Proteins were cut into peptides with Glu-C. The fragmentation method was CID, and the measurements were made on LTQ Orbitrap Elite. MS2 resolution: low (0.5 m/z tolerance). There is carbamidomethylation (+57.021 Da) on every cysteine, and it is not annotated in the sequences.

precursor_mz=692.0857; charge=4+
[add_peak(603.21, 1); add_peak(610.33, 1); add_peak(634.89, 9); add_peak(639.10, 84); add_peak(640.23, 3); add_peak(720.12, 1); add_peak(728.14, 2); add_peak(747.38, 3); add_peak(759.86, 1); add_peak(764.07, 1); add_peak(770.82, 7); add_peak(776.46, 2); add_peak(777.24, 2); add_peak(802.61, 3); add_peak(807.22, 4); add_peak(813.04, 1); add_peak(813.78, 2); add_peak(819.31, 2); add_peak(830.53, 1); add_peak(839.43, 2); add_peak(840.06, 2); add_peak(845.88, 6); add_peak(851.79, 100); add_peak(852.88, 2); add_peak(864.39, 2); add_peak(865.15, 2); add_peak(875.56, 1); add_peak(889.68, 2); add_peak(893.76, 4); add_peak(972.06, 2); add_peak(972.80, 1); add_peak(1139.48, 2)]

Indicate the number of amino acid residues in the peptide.
Peptide length = 25 residues.

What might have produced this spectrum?
VNPQQQKSQDSSSFVTEKPASSEKE - 99%

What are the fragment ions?
747.38 y7, 776.46 y21 3+, 807.22 y15 2+, 851.79 y23 3+, 889.68 y24 3+

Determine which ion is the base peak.
The ion y23 3+ accounts for m/z 851.79: the last 23 residues (PQQQKSQDSSSFVTEKPASSEKE), charge 3+.